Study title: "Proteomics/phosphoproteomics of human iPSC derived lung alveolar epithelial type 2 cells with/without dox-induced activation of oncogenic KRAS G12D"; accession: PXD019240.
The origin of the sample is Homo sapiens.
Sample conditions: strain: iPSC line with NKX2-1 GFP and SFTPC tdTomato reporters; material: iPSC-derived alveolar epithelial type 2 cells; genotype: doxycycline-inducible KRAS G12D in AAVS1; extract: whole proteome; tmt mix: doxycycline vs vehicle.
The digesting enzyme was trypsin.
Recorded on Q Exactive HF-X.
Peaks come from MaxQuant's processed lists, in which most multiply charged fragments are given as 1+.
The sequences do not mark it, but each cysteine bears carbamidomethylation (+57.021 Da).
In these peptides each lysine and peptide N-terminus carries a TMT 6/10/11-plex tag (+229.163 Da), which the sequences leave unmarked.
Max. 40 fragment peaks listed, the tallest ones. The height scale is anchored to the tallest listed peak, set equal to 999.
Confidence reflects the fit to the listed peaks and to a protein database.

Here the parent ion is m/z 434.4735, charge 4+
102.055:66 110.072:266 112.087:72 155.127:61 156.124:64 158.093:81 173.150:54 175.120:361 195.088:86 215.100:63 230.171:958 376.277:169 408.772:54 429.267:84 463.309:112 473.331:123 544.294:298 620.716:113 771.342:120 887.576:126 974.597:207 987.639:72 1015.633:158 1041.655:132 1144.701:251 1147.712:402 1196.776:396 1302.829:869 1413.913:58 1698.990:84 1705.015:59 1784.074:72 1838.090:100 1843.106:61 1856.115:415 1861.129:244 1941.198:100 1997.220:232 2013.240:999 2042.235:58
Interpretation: AQDIIGHHQSEDR
Confidence: 0.90
Molecular formula: C69[13C]4H116N23[15N]O25; Error: +0.1 ppm; Intensity explained: 28%; Bond coverage: 4 of 12; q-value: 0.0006; Protein's organism: Homo sapiens; Precursor neutral mass: 1733.865 Da
Assignments: imm E (102.055), imm H (110.072), imm R-NH3 (112.087), y1-NH3 (158.093), y1 (175.120), intact tag (230.171), b2 (429.267), b3 (544.294), y6 (771.342)